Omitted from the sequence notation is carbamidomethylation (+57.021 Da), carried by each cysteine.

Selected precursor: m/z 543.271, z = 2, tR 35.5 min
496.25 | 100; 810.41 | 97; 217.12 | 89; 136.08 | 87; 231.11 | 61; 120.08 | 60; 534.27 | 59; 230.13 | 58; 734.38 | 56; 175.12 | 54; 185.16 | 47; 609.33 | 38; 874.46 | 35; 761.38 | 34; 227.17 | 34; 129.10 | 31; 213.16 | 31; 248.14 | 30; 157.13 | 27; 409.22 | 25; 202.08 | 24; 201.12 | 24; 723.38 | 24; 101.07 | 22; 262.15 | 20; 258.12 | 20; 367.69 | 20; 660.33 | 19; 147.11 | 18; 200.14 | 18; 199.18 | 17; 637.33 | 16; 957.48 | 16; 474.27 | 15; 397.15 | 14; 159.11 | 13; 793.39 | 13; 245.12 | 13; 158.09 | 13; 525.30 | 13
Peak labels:
- y(1), 175.12
- y(2), 262.15
- y(3), 409.22
- y(4), 496.25
- y(5), 609.33
- y(6), 723.38
- y(7), 810.41
- y(8), 957.48
- y(1)-NH3, 158.09
- y(2)-NH3, 245.12
- y(7)-NH3, 793.39
- b(2)-H2O, 258.12
- a(1), 101.07
- a(2), 248.14
- parent-H2O^2, 534.27
- internal IS, 201.12
- internal SN, 202.08
- F immonium, 120.08
Possible peptides:
  QFSNISFSR (prob. 99%)
Modifications: none; Chemical formula: C48H72N14O15; Theoretical neutral mass: 1084.5302 Da; Explained intensity: 46%; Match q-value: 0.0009; Protein: Trinucleotide repeat-containing gene 6A protein (Tnrc6a, Q3UHK8)

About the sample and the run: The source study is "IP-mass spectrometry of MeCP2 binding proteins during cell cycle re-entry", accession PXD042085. This sample is of Mus musculus origin. The sample: strain: NIH3T3; material: cells; time: 9 hours. The enzyme used for digestion was trypsin. Spectra were acquired on Q Exactive.